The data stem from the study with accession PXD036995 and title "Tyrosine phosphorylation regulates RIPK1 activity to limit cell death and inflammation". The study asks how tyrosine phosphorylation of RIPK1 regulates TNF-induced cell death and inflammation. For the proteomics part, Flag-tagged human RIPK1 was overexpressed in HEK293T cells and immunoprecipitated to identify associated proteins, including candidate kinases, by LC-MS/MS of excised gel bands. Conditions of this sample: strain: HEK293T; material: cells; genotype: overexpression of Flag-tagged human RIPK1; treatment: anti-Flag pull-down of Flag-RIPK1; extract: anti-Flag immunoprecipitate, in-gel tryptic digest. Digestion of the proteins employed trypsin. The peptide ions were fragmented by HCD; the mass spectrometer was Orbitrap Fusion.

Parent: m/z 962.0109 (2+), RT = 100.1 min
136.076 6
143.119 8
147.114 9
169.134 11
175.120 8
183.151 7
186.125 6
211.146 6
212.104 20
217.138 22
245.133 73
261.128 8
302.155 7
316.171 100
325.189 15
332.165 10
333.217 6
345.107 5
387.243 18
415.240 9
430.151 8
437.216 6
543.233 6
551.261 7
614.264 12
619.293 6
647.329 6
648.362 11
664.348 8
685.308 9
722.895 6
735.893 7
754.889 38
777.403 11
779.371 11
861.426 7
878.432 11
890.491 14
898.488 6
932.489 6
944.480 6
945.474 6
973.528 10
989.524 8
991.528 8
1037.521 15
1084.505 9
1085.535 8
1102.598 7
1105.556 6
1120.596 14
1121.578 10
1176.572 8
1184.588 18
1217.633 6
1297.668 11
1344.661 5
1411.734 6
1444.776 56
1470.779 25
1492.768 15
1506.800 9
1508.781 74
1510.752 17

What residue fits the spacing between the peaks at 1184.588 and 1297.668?
The gap equals 113.080 and corresponds to leucine or isoleucine (L/I), which has a residue mass of 113.084.

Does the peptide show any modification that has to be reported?
Yes (oxidation on M9).

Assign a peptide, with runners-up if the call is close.
LMAVPNLFM[Oxidation]LETVDSVK [99%]

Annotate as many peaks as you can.
y1+ at 147.114, int PN at 212.104, a2+ at 217.138, b2+ at 245.133, int M[Oxidation]L at 261.128, int MAV at 302.155, b3+ at 316.171, int PNL at 325.189, y3+ at 333.217, a4+ at 387.243, b4+ at 415.240, int PNLFM[Oxidation] at 619.293, y6+ at 648.362, y13-CH4SO++ at 722.895, y13++ at 754.889, y7+ at 777.403, y8+ at 890.491, y9-CH4SO+ at 973.528, y9+ at 1037.521, y10-CH4SO+ at 1120.596, y10+ at 1184.588, y11+ at 1297.668, y12+ at 1411.734, y13-CH4SO+ at 1444.776, y13+ at 1508.781

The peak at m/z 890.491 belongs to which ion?
m/z 890.491 is due to y8+, that is, the last 8 residues (LETVDSVK), charge 1+.